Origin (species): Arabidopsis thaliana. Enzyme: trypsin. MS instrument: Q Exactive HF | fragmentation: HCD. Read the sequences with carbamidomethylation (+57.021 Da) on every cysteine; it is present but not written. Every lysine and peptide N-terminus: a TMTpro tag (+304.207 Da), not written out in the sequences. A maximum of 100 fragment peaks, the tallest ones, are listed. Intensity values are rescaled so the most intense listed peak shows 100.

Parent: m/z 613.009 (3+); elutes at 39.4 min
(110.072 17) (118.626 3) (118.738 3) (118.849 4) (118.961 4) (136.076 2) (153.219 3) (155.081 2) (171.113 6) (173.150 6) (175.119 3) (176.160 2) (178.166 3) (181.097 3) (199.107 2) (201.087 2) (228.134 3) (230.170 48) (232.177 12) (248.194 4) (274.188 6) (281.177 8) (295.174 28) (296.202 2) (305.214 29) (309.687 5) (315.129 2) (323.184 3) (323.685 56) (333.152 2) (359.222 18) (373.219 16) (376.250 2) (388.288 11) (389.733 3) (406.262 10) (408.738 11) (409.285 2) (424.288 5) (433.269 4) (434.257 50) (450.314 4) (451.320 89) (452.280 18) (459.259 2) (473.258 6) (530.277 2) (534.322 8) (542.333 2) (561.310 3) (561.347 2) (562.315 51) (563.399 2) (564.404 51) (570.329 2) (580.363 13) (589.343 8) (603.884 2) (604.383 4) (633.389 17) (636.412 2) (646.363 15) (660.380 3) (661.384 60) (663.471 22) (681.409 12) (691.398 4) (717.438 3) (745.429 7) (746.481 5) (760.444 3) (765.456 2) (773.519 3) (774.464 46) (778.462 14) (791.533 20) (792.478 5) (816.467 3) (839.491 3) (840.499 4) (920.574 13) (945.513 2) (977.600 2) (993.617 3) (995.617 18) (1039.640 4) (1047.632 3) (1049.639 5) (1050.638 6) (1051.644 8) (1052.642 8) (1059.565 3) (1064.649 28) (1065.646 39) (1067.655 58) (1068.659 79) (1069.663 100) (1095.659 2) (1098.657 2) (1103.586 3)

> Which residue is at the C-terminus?
Residue: lysine (K).

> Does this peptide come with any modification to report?
Nope.

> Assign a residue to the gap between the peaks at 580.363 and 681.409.
The gap is 101.046, which matches threonine (T), residue mass 101.048.

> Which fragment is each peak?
{"y1": 451.320, "y2": 580.363, "y3": 681.409, "y4": 778.462, "y4^2": 389.733, "b1": 452.280, "b2": 589.343, "b2^2": 295.174, "b3": 646.363, "b3^2": 323.685, "b4": 745.429, "b4^2": 373.219, "b5": 816.467, "b5^2": 408.738, "b6": 945.513, "b6^2": 473.258, "b7": 1059.565, "b7^2": 530.277, "y4-H2O": 760.444, "a1": 424.288, "a2": 561.347, "a4": 717.438, "internal GVA": 228.134, "internal AEN": 315.129, "immonium H": 110.072, "tag ion": 305.214}

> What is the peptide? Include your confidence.
FHGVAENPTEK [99%]

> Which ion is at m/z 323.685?
Ion b3^2 is the peak at m/z 323.685: the first 3 residues (FHG), charge 2+.

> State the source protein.
Pyrrolidone-carboxylate peptidase (AN1_LOCUS4820, A0A654EUU9), residues 19 to 29; the same sequence is also encoded elsewhere (other genes: 2).